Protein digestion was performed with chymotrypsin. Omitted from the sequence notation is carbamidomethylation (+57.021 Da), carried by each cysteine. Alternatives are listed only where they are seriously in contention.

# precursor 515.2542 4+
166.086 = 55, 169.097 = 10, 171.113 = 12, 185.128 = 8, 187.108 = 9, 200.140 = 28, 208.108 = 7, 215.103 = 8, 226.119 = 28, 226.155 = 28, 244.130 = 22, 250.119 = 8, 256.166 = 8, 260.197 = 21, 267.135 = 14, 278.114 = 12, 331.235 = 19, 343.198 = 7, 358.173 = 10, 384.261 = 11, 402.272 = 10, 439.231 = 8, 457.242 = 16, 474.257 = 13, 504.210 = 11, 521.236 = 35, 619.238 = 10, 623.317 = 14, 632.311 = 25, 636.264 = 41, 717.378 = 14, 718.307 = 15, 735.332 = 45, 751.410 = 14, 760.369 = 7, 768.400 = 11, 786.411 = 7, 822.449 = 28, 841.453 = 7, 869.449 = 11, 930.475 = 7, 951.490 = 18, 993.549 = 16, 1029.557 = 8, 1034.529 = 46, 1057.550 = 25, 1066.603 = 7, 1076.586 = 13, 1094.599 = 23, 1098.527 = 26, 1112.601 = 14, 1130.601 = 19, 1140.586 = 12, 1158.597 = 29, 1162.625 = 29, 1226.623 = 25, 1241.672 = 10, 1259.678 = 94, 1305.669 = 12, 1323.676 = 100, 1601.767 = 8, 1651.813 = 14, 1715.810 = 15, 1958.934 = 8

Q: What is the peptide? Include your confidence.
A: VDKNYDPKM(ox)EAKRAETF
Estimated confidence: very high, 99%
Other possibilities: nothing close

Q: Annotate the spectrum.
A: y1 = 166.09, a2 = 187.11, b2 = 215.10, y2 = 267.14, b3 = 343.20, int DKN = 358.17, b4-H2O = 439.23, b4 = 457.24, int DKNY = 521.24, y5 = 623.32, b6-NH3 = 718.31, b6 = 735.33, y6 = 751.41, y7 = 822.45, y8 = 951.49, y9-CH4SO = 1034.53, y9 = 1098.53, y10-CH4SO = 1162.63, y10 = 1226.62, y11-CH4SO = 1259.68, y11-H2O = 1305.67, y11 = 1323.68, y13 = 1601.77, y14-CH4SO = 1651.81, y14 = 1715.81, y16 = 1958.93

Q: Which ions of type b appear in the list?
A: b2, b3, b4 and b6.

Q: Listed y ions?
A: y1, y2, y5, y6, y7, y8, y9, y10, y11, y13, y14 and y16.

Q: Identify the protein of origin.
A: Small-subunit processome (CELE_F27C1.6, P91280), residues 426 to 442.